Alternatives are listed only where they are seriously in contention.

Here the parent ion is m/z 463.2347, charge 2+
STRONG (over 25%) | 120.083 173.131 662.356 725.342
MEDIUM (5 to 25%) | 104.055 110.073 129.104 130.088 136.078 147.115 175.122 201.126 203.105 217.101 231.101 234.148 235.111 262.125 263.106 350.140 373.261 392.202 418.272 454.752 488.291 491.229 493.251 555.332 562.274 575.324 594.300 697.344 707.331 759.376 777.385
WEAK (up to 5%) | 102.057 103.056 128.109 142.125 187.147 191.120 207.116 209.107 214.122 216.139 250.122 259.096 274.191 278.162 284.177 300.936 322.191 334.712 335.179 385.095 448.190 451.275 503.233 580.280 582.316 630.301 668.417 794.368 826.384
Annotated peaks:
m/z 104.055: Imm-M
m/z 129.104: y1-18
m/z 130.088: y1-17
m/z 147.115: y1
m/z 173.131: a2
m/z 201.126: b2
m/z 335.179: y3
m/z 392.202: y4
m/z 493.251: y5
m/z 594.300: y6
m/z 630.301: b7-18
m/z 707.331: y7-18
m/z 725.342: y7
Likeliest peptide: SLMTTGGMK
Conf.: 99%
Elemental formula: C37H68N10O13S2
Mass error: +15.1 ppm
Bonds covered: 6 of 8
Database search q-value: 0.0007
Further peaks fit a co-eluting peptide: FDSSDVVR, charge 2, m/z 462.73; its peaks: y1 175.122, b2 263.106, y2 274.191, b3 350.140, y3 373.261, y4 488.291, y5 575.324, y6 662.356, y7 777.385

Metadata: Sample details: material: bacterial cells; medium: meat simulation medium; time: exponential growth phase. Cleaved with trypsin. Setup: Q Exactive HF-X, HCD.